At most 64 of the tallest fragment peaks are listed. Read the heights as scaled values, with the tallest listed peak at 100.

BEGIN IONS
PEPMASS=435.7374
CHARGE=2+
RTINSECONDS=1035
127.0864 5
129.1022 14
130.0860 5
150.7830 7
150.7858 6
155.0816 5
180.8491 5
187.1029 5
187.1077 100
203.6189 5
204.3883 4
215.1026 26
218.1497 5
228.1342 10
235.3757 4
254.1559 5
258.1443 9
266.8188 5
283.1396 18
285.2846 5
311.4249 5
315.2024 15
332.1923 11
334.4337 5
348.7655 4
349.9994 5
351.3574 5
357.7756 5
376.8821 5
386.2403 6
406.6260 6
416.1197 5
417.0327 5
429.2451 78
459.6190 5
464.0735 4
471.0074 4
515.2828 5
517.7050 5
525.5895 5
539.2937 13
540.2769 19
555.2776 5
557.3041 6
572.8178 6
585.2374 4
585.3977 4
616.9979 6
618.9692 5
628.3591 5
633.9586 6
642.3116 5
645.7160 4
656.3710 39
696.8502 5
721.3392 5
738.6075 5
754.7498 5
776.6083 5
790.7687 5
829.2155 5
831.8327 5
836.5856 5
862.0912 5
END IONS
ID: DVVQPGQK
How sure: 99%
Competing matches: none close
Modifications: none
Molecular formula: C37H63N11O13
Calculated mass: 869.4607 Da
Backbone bonds with an ion: 4 of 7
Fragment ions: 127.0864: internal PG-28, 129.1022: y1-18, 130.0860: y1-17, 155.0816: internal PG, 187.1077: a2, 215.1026: b2, 228.1342: internal VQ, 258.1443: y2-17, 283.1396: internal QPG, 332.1923: y3, 429.2451: y4, 540.2769: y5-17, 557.3041: y5, 656.3710: y6

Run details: The sample was taken from Chlamydomonas reinhardtii. Experimental condition: material: soluble secretome of mating gametes; extract: SDS-PAGE gel slice, tryptic digest. Protein digestion was performed with trypsin. MS instrument: Orbitrap Fusion.